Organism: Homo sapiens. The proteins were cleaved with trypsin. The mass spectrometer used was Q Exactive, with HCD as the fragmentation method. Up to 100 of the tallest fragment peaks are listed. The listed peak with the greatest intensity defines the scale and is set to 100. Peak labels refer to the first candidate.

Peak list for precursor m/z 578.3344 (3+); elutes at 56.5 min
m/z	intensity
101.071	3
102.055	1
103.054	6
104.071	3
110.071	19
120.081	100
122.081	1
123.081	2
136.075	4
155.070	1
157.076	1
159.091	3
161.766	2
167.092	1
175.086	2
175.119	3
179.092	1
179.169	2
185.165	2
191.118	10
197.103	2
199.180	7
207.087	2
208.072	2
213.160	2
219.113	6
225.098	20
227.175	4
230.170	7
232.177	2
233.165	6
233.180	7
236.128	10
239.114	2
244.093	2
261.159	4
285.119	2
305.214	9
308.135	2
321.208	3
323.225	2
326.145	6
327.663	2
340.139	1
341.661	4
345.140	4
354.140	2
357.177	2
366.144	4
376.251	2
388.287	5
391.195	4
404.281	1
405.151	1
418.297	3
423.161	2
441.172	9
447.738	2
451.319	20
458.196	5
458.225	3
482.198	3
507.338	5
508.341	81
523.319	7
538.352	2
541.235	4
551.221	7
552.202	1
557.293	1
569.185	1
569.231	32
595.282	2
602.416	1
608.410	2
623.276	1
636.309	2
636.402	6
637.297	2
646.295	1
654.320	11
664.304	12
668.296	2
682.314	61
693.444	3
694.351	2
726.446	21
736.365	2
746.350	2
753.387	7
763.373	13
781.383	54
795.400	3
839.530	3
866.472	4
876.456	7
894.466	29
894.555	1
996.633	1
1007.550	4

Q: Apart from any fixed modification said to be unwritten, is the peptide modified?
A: Yep: a TMTpro tag on K13.

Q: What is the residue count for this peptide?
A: Residues: 13.

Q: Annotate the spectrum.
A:
- 451.319: y1 +K[+304.2071]
- 508.341: y2 +G
- 726.446: y4 +FA
- 839.530: y5 +I
- 225.098: b2 +SH
- 326.145: b3 +T
- 441.172: b4 +D
- 569.231: b5 +Q
- 285.119: b5^2
- 682.314: b6 +L
- 341.661: b6^2
- 781.383: b7 +V
- 391.195: b7^2
- 894.466: b8 +L
- 447.738: b8^2
- 1007.550: b9 +I
- 207.087: b2-18
- 308.135: b3-18
- 423.161: b4-18
- 551.221: b5-18
- 552.202: b5-17
- 664.304: b6-18
- 763.373: b7-18
- 876.456: b8-18
- 197.103: a2
- 541.235: a5
- 654.320: a6
- 753.387: a7
- 866.472: a8
- 185.165: int(LV-28)
- 191.118: int(FA-28)
- 199.180: int(LI-28)
- 213.160: int(LV)
- 219.113: int(FA)
- 227.175: int(LI)
- 233.165: int(IF-28)
- 239.114: int(HT)
- 244.093: int(DQ)
- 261.159: int(IF)
- 345.140: int(TDQ)
- 354.140: int(HTD)
- 357.177: int(DQL)
- 458.225: int(TDQL)
- 482.198: int(HTDQ)
- 101.071: Imm-Q
- 110.071: Imm-H
- 120.081: Imm-F
- 305.214: whole tag

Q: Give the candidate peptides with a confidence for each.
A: SHTDQLVLIFAGK[+304.2071]
Match confidence: near certain, 99%

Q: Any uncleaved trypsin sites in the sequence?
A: The peptide contains none.